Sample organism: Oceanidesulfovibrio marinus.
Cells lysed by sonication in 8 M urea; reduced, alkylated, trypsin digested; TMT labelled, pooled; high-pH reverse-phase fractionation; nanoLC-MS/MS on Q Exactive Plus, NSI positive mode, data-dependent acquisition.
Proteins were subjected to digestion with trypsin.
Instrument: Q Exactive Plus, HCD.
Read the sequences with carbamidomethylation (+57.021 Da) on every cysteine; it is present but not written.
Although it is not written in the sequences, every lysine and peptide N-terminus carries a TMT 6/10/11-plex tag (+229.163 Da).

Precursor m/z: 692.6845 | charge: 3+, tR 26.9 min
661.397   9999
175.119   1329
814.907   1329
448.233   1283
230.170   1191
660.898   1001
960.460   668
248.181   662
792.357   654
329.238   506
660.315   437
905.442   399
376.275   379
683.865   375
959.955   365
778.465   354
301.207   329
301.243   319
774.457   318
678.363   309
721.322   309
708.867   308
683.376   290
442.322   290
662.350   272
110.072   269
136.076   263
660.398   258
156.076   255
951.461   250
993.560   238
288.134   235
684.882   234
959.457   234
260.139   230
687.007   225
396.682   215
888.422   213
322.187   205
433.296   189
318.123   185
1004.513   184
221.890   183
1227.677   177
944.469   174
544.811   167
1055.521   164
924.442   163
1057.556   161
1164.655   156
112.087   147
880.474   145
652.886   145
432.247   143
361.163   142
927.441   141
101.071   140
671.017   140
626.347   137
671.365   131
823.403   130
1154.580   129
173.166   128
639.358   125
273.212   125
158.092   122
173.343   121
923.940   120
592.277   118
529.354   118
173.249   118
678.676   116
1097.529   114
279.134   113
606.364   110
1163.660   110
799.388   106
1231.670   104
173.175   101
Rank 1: AMCEAIVQQRPDICR
Match probability: 0.99
Modified residues: only the fixed ones
Molecular formula: C82[13C]4H147N26[15N]O26S3
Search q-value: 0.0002
Neutral mass: 2075.032 Da
Labelled peaks: imm. Q (101.071), imm. R-NH3 (112.087), y_1-NH3 (158.092), y_1 (175.119), tag ion (230.170), a_1 (273.212), b_1 (301.207), y_2-NH3 (318.123), b_2 (432.247), y_3 (448.233), b_3 (592.277), y_5 (660.315), y_11 2+ (678.363), parent-NH3 3+ (687.007), b_10 2+ (708.867), b_4 (721.322), b_5 (792.357), y_6-NH3 (799.388), b_12 2+ (814.907), y_14 2+ (888.422), b_6 (905.442), y_7-NH3 (927.441), y_7 (944.469), b_14 2+ (951.461), b_7 (1004.513), y_9-NH3 (1154.580)